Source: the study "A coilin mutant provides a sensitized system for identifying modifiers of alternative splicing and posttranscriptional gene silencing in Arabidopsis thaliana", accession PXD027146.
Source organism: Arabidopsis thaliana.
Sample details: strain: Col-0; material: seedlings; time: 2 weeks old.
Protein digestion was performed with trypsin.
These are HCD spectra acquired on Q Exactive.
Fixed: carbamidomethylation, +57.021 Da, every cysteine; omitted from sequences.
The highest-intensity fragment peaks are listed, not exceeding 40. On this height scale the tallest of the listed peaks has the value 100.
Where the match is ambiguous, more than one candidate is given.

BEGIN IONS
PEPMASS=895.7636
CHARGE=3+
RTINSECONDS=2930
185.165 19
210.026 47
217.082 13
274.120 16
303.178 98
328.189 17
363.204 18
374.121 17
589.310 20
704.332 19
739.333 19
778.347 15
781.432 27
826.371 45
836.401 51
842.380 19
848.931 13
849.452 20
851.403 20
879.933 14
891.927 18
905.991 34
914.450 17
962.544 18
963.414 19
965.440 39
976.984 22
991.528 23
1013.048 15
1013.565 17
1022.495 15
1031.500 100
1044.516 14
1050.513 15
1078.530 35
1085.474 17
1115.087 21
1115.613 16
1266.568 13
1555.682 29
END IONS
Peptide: VLDEEFGIVKGTMTTTHSYTGDQR
Estimated confidence: high
Explained intensity: 36%
Bonds covered: 11 of 23
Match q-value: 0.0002
Neutral mass: 2684.269 Da
Peak identities: 303.178 [y2]; 739.333 [y6]; 826.371 [y7]; 963.414 [y8]; 1266.568 [y11]; 1555.682 [y14]; 778.347 [y14^2]; 842.380 [y15^2]; 891.927 [y16^2]; 976.984 [y18^2]; 1050.513 [y19^2]; 328.189 [b3]; 185.165 [a2]; 374.121 [internal DEE]